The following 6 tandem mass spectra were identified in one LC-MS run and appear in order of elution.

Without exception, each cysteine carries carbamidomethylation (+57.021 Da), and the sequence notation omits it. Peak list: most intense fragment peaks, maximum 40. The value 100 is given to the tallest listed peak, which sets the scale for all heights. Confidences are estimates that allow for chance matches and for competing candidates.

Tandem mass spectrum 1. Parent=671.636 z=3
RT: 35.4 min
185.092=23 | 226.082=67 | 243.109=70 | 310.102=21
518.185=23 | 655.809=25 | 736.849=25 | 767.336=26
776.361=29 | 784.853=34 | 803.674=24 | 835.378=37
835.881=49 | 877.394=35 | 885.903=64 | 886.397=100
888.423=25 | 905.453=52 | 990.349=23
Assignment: NQTTEEQNYSEQRGNSK
Confidence: 0.90
Chemical formula: C79H125N27O35
Peak labels: 226.082 is b(2)-NH3; 243.109 is b(2); 655.809 is y(11)++; 784.853 is y(13)++; 835.378 is y(14)++; 835.881 is y(14)++ isotope; 877.394 is y(15)-NH3++; 885.903 is y(15)++; 886.397 is y(15)++ isotope; 888.423 is y(8)-NH3; 905.453 is y(8)

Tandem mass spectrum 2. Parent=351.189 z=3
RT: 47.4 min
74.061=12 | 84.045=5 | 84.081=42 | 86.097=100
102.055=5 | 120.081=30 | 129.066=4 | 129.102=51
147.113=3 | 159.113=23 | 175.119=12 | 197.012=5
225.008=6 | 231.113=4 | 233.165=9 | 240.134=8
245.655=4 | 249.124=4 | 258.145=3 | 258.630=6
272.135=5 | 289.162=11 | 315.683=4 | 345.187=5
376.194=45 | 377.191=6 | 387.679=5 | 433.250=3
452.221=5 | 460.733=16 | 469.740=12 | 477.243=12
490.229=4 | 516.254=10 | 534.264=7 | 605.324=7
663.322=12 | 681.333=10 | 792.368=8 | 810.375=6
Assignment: IKEFGTSNR
Confidence: 0.99
Chemical formula: C45H74N14O15
Peak labels: 74.061 is imm T; 84.045 is imm E-H2O; 84.081 is imm K-NH3; 86.097 is imm L/I; 102.055 is imm E; 120.081 is imm F; 175.119 is y(1); 240.134 is int. KE-H2O; 258.145 is int. KE; 258.630 is y(5)-H2O++; 272.135 is y(2)-NH3; 289.162 is y(2); 345.187 is parent-H2O+++; 376.194 is y(3); 460.733 is y(8)-H2O++; 469.740 is y(8)++; 477.243 is y(4); 516.254 is y(5)-H2O; 534.264 is y(5); 663.322 is y(6)-H2O; 681.333 is y(6); 792.368 is y(7)-H2O; 810.375 is y(7)

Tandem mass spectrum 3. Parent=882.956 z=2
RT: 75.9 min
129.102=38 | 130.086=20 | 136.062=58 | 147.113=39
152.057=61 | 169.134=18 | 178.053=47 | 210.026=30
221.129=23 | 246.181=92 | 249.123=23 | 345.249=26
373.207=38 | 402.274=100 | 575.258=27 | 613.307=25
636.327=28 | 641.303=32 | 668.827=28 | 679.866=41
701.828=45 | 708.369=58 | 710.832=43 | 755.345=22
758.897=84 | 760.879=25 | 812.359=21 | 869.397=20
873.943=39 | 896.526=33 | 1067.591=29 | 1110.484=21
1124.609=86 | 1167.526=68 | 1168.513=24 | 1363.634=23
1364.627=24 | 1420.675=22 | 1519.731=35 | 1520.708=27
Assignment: TFTGPHGGGGPGSGPVGVVK
Confidence: 0.99
Chemical formula: C78H121N23O24
Peak labels: 129.102 is y(1)-H2O; 130.086 is y(1)-NH3; 147.113 is y(1); 221.129 is a(2); 246.181 is y(2); 249.123 is b(2); 345.249 is y(3); 402.274 is y(4); 575.258 is b(14)-H2O++; 613.307 is a(6); 641.303 is b(6); 679.866 is y(16)++; 701.828 is b(17)-H2O++; 708.369 is y(17)++; 710.832 is b(17)++; 755.345 is b(8); 758.897 is y(18)++; 812.359 is b(9); 869.397 is b(10); 873.943 is parent-H2O++; 896.526 is y(10); 1067.591 is y(13); 1110.484 is b(13); 1124.609 is y(14); 1167.526 is b(14); 1363.634 is b(16); 1364.627 is b(16) isotope; 1420.675 is b(17); 1519.731 is b(18)

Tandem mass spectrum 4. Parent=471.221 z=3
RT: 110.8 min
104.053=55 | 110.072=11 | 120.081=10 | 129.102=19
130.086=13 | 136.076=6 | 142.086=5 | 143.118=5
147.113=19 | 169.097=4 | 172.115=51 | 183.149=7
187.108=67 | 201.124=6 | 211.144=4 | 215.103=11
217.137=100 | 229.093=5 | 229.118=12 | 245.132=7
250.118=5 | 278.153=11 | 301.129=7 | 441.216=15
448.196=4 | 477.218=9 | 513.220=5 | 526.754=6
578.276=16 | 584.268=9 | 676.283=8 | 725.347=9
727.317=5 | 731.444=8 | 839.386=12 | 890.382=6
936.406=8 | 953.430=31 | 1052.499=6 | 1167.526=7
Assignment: MIDVNNFHYMK
Confidence: 0.99
Chemical formula: C63H94N16O17S2
Peak labels: 104.053 is imm M; 110.072 is imm H; 120.081 is imm F; 129.102 is y(1)-H2O; 130.086 is y(1)-NH3; 136.076 is imm Y; 147.113 is y(1); 187.108 is int. DV-CO; 201.124 is int. ID-CO; 215.103 is int. DV; 217.137 is a(2); 229.093 is int. NN; 229.118 is int. ID; 245.132 is b(2); 278.153 is y(2); 301.129 is int. HY; 441.216 is y(3); 448.196 is int. FHY; 477.218 is y(7)++; 513.220 is int. NNFH; 526.754 is y(8)++; 578.276 is y(4); 584.268 is y(9)++; 725.347 is y(5); 839.386 is y(6); 936.406 is y(7)-NH3; 953.430 is y(7); 1052.499 is y(8); 1167.526 is y(9)

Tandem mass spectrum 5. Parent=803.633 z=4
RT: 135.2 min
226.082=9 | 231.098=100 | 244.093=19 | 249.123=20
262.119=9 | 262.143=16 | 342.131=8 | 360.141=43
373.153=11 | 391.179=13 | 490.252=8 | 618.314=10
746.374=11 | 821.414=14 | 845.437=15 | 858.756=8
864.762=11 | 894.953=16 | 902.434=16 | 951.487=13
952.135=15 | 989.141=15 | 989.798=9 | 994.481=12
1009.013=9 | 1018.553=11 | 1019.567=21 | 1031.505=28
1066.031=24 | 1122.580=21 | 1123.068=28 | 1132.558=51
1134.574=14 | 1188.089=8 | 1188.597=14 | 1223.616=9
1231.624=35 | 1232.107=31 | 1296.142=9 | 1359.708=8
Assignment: TEEFNESMINDIKEGDKVTGEVQQVEDK
Confidence: 0.99
Chemical formula: C134H215N35O54S
Peak labels: 226.082 is int. NE-H2O; 231.098 is b(2); 244.093 is int. NE; 262.119 is int. FN; 262.143 is y(2); 342.131 is b(3)-H2O; 360.141 is b(3); 391.179 is y(3); 490.252 is y(4); 618.314 is y(5); 746.374 is y(6); 821.414 is y(22)+++; 845.437 is y(7); 894.953 is y(16)++; 902.434 is y(24)+++; 951.487 is y(17)++; 994.481 is y(26)+++; 1009.013 is y(18)++; 1031.505 is y(9); 1066.031 is y(19)++; 1122.580 is y(20)++; 1132.558 is y(10); 1188.089 is y(21)++; 1188.597 is y(21)++ isotope; 1231.624 is y(11); 1296.142 is y(23)++; 1359.708 is y(12)

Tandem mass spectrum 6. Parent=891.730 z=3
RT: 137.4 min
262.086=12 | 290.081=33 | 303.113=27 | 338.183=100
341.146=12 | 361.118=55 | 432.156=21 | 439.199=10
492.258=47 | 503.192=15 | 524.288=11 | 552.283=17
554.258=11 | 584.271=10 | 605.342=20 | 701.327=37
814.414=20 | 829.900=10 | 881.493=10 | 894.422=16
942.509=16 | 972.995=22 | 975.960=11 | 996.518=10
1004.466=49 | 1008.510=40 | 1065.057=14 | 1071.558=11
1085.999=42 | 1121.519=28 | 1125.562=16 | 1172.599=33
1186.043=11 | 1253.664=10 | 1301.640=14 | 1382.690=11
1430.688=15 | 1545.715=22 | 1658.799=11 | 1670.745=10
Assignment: AACEAYGYELDEETEKIFTDYR
Confidence: 0.99
Chemical formula: C117H169N27O43S
Peak labels: 262.086 is int. CE-CO; 290.081 is int. CE; 303.113 is b(3); 338.183 is y(2); 361.118 is int. ACE; 432.156 is b(4); 503.192 is b(5); 554.258 is y(4); 701.327 is y(5); 814.414 is y(6); 829.900 is y(13)++; 894.422 is y(14)++; 942.509 is y(7); 975.960 is y(15)++; 1004.466 is y(16)++; 1071.558 is y(8); 1085.999 is y(17)++; 1121.519 is y(18)++; 1172.599 is y(9); 1186.043 is y(19)++; 1301.640 is y(10); 1430.688 is y(11); 1545.715 is y(12); 1658.799 is y(13)

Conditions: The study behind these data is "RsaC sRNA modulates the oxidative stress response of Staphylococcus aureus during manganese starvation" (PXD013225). Species: Staphylococcus aureus. Recorded for this sample: material: cytoplasmic proteins; method: label-free nanoLC-MS/MS. The proteins were cleaved with trypsin.